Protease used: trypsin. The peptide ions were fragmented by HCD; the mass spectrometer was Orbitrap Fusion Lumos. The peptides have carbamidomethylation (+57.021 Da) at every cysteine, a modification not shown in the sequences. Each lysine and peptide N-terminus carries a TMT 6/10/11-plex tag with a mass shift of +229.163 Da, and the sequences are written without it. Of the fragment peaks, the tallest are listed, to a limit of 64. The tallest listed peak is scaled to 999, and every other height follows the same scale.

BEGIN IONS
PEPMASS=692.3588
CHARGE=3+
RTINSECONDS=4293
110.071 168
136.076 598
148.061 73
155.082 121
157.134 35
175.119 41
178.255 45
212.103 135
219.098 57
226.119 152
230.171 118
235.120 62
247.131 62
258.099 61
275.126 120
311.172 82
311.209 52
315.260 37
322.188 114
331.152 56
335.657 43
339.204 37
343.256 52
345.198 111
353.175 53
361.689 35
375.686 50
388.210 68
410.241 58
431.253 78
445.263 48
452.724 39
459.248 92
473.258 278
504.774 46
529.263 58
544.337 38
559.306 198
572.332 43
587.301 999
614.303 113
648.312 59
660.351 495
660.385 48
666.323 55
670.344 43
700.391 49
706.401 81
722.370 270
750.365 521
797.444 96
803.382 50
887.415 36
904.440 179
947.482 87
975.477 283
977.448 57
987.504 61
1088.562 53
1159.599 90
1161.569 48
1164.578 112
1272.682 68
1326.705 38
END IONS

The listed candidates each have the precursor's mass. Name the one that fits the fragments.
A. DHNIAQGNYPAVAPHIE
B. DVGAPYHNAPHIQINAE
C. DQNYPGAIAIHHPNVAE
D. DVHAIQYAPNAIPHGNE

Option C: DQNYPGAIAIHHPNVAE. Matched b and y ion counts: 4 for A, 4 for B, 15 for C and 3 for D.

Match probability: 99%
Matched peaks: 110.071 = immonium H; 136.076 = immonium Y; 148.061 = y1; 155.082 = int PG; 212.103 = int PN; 219.098 = y2; 226.119 = int PGA; 230.171 = intact tag; 235.120 = int HP; 247.131 = int HH-CO; 275.126 = int HH; 311.172 = int PNV; 322.188 = int AIH; 339.204 = int PGAI; 345.198 = b1; 388.210 = int IHH; 410.241 = int PGAIA; 445.263 = a2; 459.248 = int AIHH; 473.258 = b2; 529.263 = y5; 559.306 = a3; 587.301 = b3; 648.312 = y6-H2O; 666.323 = y6; 722.370 = a4; 750.365 = b4; 803.382 = y7; 887.415 = b6-NH3; 904.440 = b6; 947.482 = a7; 975.477 = b7; 987.504 = y9; 1088.562 = b8; 1159.599 = b9; 1272.682 = b10